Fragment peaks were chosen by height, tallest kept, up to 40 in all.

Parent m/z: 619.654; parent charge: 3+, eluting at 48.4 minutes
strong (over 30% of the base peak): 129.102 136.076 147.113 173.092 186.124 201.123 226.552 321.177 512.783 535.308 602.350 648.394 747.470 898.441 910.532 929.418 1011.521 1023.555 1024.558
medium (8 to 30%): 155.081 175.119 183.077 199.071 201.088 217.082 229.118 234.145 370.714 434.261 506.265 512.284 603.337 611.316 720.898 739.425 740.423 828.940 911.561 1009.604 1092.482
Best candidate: EASESSEKVYVITISSK [uncertain]; EASESSEKVYVLTISSK [uncertain]
Leucine and isoleucine cannot be told apart here.
Annotated peaks (top candidate): imm(Y) (136.076) | y1-H2O (129.102) | y5 (535.308) | y6 (648.394) | a2 (173.092) | y3 (321.177) | internal IS (201.123) | b9-H2O (929.418) | y8 (910.532) | y7 (747.470) | y1 (147.113) | y15 2+ (828.940) | y13 2+ (720.898) | internal SE (217.082) | y2 (234.145) | b2-H2O (183.077) | y4 (434.261) | b2 (201.088) | b10-H2O (1092.482) | y9 (1009.604) | internal SE-H2O (199.071)

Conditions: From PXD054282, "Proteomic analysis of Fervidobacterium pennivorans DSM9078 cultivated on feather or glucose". The biological source of the sample is Fervidobacterium pennivorans DSM 9078. Recorded for this sample: strain: DSM 9078; genome: CP003260. Protease: trypsin. Mass spectrometer used: Orbitrap Exploris 480.